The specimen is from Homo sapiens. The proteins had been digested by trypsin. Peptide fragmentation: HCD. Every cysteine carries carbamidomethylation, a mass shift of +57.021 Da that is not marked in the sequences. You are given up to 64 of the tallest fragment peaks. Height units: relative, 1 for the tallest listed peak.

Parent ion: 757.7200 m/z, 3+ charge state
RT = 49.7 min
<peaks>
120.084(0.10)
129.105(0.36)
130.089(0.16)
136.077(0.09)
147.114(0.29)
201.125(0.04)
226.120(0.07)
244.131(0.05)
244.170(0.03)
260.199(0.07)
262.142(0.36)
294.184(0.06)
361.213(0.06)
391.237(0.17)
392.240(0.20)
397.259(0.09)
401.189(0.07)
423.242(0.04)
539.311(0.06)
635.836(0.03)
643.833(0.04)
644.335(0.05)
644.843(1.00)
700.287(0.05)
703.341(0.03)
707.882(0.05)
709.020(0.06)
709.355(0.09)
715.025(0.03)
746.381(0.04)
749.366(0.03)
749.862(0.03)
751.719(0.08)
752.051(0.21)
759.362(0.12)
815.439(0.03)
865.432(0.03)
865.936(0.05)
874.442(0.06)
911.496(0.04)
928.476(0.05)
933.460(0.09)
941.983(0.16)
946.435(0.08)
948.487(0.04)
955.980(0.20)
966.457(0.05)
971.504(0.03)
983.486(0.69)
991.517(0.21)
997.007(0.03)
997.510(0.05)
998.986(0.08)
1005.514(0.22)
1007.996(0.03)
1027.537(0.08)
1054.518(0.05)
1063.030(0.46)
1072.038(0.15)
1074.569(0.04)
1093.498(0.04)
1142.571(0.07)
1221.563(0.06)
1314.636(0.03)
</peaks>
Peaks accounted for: Imm-F (120.084), y1-NH3 (130.089), Imm-Y (136.077), y1 (147.114), y2-H2O (244.131), y2 (262.142), y3 (361.213), y11-H2O(2+) (635.836), b10(2+) (643.833), b10(2+) isotope (644.335), y11(2+) (644.843), y18(3+) (715.025), p-H2O(3+) (751.719), p-NH3(3+) (752.051), b15-NH3(2+) (865.936), b15(2+) (874.442), b16(2+) (955.980), b8-NH3 (966.457), b8 (983.486), b17-NH3(2+) (997.007), y17-H2O(2+) (997.510), b17(2+) (1005.514), b18-NH3(2+) (1054.518), b18(2+) (1063.030), y18(2+) (1072.038)
Top candidate: KMAFFSRDFRLGFGSYVDK
Estimated confidence: 90%
Chemical formula: C106H155N27O27S; Calculated monoisotopic mass: 2270.1306 Da; Precursor error: +3.3 ppm; Share of listed intensity explained: 61%; Cleavages seen: 7 of 18; Measured neutral mass: 2270.138 Da; Order taken from the database: M2-D8, F9-R10, L11-S15